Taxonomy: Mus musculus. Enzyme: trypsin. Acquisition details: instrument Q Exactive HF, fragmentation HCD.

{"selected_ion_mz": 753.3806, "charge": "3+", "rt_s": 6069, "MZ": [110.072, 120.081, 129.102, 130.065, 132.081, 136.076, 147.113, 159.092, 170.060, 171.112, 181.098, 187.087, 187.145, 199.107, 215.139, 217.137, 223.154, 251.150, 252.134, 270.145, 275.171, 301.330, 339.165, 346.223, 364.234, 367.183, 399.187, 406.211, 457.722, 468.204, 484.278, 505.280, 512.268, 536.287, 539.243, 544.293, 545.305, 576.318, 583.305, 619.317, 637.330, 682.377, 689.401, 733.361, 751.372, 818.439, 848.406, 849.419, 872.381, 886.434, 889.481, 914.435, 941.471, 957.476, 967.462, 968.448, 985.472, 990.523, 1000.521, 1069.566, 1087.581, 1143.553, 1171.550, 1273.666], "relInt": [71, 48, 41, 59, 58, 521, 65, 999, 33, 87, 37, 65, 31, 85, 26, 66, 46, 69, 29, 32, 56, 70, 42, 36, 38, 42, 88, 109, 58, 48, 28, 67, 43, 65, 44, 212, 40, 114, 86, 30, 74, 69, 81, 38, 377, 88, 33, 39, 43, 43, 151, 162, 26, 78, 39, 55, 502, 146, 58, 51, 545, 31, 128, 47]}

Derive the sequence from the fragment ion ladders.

A neutral mass of 2257.120 Da follows from the precursor at m/z 753.3806 with charge 3+.

y series, read from the C-terminus, starting from water plus a proton (19.018):
y1 147.113: +128.095 = K
y 275.171: +128.058 = a gap, perhaps Q, or A + G
y 406.211: +131.040 = M
y 505.280: +99.069 = V
y 576.318: +71.038 = A
y 689.401: +113.083 = L/I
y 818.439: +129.038 = E
y 889.481: +71.042 = A
y 990.523: +101.042 = T
y 1087.581: +97.058 = P
y 1273.666: +186.085 = W
Subtracting the last y ion from MH+: 984.46 = a gap (residues unknown)

The b series is read from the N-terminus and starts from a proton (1.007):
b2 251.150: +250.143 = a gap, perhaps H + L/I
b3 364.234: +113.084 = L/I
b5 536.287: +172.053 = a gap, perhaps D + G
b6 637.330: +101.043 = T
b7 751.372: +114.042 = N
b8 914.435: +163.063 = Y
b9 985.472: +71.037 = A
b10 1171.550: +186.078 = W

These singly charged ions give only part of the sequence: {250.143}L{172.053}TNYAWPTAELAVM{128.058}K. L is written for L/I.

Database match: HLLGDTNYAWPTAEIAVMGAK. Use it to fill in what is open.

250.143 = HL (calculated 250.143)
172.053 = GD (calculated 172.048)
128.058 = GA (calculated 128.059)
Peptide mass: 2257.120 Da (calculated).

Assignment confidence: 99%
Marked peaks: 159.09 = W immonium, 1087.58 = y11, 136.08 = Y immonium, 985.47 = b9, 751.37 = b7, 544.29 = y11²⁺, 914.44 = b8, 889.48 = y9, 990.52 = y10, 1171.55 = b10, 576.32 = y6, 406.21 = y4, 818.44 = y8, 399.19 = internal-PTAE, 171.11 = internal-LG, 583.31 = internal-PTAEIA, 199.11 = internal-PT, 689.40 = y7, 957.48 = a9, 637.33 = b6, 110.07 = H immonium, 251.15 = b2, 505.28 = y5, 147.11 = y1, 536.29 = b5, 457.72 = b8²⁺, 275.17 = y3, 968.45 = b9-NH3, 1069.57 = y11-H2O, 1273.67 = y12, 223.15 = a2, 886.43 = a8, 512.27 = internal-PTAEI, 367.18 = b7-H2O²⁺, 129.10 = y1-H2O, 967.46 = b9-H2O, 733.36 = b7-H2O, 364.23 = b3, 181.10 = internal-PT-H2O, 346.22 = b3-H2O, 270.15 = internal-PTA, 1143.55 = a10, 619.32 = b6-H2O, 252.13 = internal-PTA-H2O